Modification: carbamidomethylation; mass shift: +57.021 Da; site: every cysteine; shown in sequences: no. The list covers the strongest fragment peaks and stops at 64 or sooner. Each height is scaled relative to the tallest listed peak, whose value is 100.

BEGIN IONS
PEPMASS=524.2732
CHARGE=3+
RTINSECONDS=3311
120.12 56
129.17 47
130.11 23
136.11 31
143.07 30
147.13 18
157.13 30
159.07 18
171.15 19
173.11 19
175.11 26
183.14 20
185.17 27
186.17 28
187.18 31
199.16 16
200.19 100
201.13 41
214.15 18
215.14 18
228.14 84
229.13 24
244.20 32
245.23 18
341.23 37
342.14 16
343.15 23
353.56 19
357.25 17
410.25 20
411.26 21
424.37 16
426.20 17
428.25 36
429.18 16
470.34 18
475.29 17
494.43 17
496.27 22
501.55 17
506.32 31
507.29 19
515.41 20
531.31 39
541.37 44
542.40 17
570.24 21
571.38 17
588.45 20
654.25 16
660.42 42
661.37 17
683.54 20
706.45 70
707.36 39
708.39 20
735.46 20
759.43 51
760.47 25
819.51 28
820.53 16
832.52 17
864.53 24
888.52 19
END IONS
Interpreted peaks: {"157.13": "y1-18", "175.11": "y1", "186.17": "a2", "214.15": "b2", "343.15": "b3", "501.55": "y8^2", "531.31": "y4", "570.24": "b5", "660.42": "y5", "661.37": "y5 13C", "683.54": "b6", "759.43": "y6", "760.47": "y6 13C", "888.52": "y7"}
Proposed peptide: NVELNLEVENLER
Probability: 99%
Modified residues: none | Chemical formula: C66H111N19O25 | Theoretical neutral mass: 1569.7999 Da | Error: -1.3 ppm | Share of listed intensity explained: 21% | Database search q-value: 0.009 | Protein: Uncharacterized protein (A0A913WWE5) | Protein positions: 1353-1365 | Species: Exaiptasia diaphana | Measured neutral mass: 1569.798 Da

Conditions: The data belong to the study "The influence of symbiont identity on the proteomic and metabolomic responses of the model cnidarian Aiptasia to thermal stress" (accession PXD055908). Organism of origin: Exaiptasia diaphana. Recorded for this sample: material: host tissue fraction (symbionts removed). Proteins were cut into peptides with trypsin. Instrument used: Orbitrap Fusion Lumos. Fragmentation used: HCD. Fragment m/z values are accurate only to about 0.5.